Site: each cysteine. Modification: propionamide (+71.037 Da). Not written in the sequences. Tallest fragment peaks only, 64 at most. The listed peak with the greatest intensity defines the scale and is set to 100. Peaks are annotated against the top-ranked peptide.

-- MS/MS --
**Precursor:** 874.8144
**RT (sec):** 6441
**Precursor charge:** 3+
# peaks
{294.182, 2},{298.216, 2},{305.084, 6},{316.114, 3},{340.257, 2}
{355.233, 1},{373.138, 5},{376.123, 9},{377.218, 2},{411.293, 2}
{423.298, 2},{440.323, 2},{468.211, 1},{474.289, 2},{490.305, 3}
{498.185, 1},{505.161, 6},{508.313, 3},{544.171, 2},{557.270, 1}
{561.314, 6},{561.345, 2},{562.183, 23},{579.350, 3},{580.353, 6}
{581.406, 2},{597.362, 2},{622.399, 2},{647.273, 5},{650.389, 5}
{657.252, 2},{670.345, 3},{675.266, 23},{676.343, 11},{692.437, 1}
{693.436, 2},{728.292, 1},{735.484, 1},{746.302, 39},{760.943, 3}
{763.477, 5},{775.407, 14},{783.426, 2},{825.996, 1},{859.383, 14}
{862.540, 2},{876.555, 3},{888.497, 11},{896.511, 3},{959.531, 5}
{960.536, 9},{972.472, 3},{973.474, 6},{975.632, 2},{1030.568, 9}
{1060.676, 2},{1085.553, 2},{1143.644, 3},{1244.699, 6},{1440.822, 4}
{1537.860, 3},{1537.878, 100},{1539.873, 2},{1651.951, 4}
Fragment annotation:
y3 +WLR	474.29
y4 +S	561.31
y5 +D	676.34
y6 +V	775.41
y7 +L	888.50
y8 +A	959.53
y9 +A	1030.57
y10 +L	1143.64
y11 +T	1244.70
y13 +PV	1440.82
y14 +P	1537.88
b2 +(ac)-M(ox)D	305.08
b3 +A	376.12
b4 +E	505.16
b5 +G	562.18
b6 +L	675.27
b7 +A	746.30
b8 +L	859.38
b9 +L	972.47
b10 +L	1085.55
b5-CH4SO	498.19
b5-H2O	544.17
b6-H2O	657.25
b7-H2O	728.29
a6	647.27
int(PPV)	294.18
int(DAE)	316.11
int(GLAL)	355.23
int(DAEG)	373.14
int(PPVTL)	508.31
int(PPVTLA)	579.35
ID: (ac)-M(ox)DAEGLALLLPPVTLAALVDSWLR, probability 0.99
Calculated monoisotopic mass: 2621.4139 Da | Taxon: Homo sapiens

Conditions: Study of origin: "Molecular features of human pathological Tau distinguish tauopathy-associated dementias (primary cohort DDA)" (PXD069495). The sample is from Homo sapiens. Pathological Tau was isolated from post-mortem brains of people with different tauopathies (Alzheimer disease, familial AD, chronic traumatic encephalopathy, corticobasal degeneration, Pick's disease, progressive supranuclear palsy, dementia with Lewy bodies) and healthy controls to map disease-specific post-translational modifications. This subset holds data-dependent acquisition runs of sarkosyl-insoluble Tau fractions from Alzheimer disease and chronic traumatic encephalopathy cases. Experimental condition: material: cerebral cortex; clinical group: chronic traumatic encephalopathy; extract: sarkosyl-insoluble fraction. The peptides come from proteins digested with trypsin. Instrument for these spectra: timsTOF Pro.